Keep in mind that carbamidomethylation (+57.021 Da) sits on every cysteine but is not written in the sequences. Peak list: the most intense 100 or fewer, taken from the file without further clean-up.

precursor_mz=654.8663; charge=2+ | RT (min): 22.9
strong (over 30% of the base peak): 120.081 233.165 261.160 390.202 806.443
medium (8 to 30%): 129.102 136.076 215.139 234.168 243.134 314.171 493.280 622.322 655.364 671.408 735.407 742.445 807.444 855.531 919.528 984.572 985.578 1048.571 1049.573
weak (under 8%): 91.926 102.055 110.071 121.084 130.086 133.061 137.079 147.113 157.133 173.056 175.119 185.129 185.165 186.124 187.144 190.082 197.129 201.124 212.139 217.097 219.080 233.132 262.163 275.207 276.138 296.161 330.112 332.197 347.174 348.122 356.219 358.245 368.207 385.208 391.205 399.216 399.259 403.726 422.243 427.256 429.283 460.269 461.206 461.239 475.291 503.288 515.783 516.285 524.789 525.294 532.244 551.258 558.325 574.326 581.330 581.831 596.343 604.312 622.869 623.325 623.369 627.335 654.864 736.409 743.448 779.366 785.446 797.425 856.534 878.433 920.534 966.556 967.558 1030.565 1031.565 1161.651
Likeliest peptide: FLEIALEAM[Oxidation]KK [high, 99%]
Theoretical neutral mass: 1307.7159 Da
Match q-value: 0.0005
From protein: Metal dependent phosphohydrolase (Cthe_0145, A3DBQ7)
Residues: 166-176
Species: Acetivibrio thermocellus
Neutral mass: 1307.718 Da
Order not shown by the fragments: none
Fragment ions: 147.113 y1 +K, 275.207 y2 +K, 422.243 y3 +M[Oxidation], 493.280 y4 +A, 622.322 y5 +E, 735.407 y6 +L, 368.207 y6^2+, 806.443 y7 +A, 403.726 y7^2+, 919.528 y8 +I, 460.269 y8^2+, 1048.571 y9 +E, 524.789 y9^2+, 1161.651 y10 +L, 581.330 y10^2+, 261.160 b2 +FL, 390.202 b3 +E, 503.288 b4 +I, 574.326 b5 +A, 129.102 y1-18, 130.086 y1-17, 358.245 y3-64, 429.283 y4-64, 558.325 y5-64, 604.312 y5-18, 671.408 y6-64, 742.445 y7-64, 855.531 y8-64, 984.572 y9-64, 1030.565 y9-18, 515.783 y9-18^2+, 233.165 a2, 475.291 a4, 622.869 precursor-64^2+, 654.864 precursor^2+, 157.133 IA-28 internal, 185.129 IA internal, 215.139 LE-28 internal, 219.080 AM[Oxidation] internal, 243.134 LE internal, 276.138 M[Oxidation]K internal, 296.161 EIA-18 internal, 314.171 EIA internal, 330.112 EAM[Oxidation]-18 internal, 347.174 AM[Oxidation]K internal, 348.122 EAM[Oxidation] internal, 356.219 LEI internal, 385.208 ALEA internal, 427.256 LEIA internal, 461.206 LEAM[Oxidation] internal, 102.055 E immonium, 120.081 F immonium, 121.084 F immonium isotope, 234.168 a2 isotope, 262.163 b2 isotope, 391.205 b3 isotope, 516.285 y9-18^2+ isotope, 525.294 y9^2+ isotope, 581.831 y10^2+ isotope, 623.325 y5 isotope, 623.369 precursor-64^2+ isotope, 655.364 precursor^2+ isotope, 736.409 y6 isotope, 743.448 y7-64 isotope, 807.444 y7 isotope, 856.534 y8-64 isotope, 920.534 y8 isotope, 985.578 y9-64 isotope, 1031.565 y9-18 isotope, 1049.573 y9 isotope

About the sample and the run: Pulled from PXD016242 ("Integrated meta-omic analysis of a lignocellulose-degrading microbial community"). Recorded for this sample: organism: SEM1b microbial consortium (Ruminiclostridium thermocellum, Coprothermobacter proteolyticus, Methanothermobacter thermautotrophicus and others); material: cells from culture; medium: spruce cellulose medium; time: 13 h. The proteins had been digested by trypsin. Fragmentation: HCD; instrument: Q Exactive.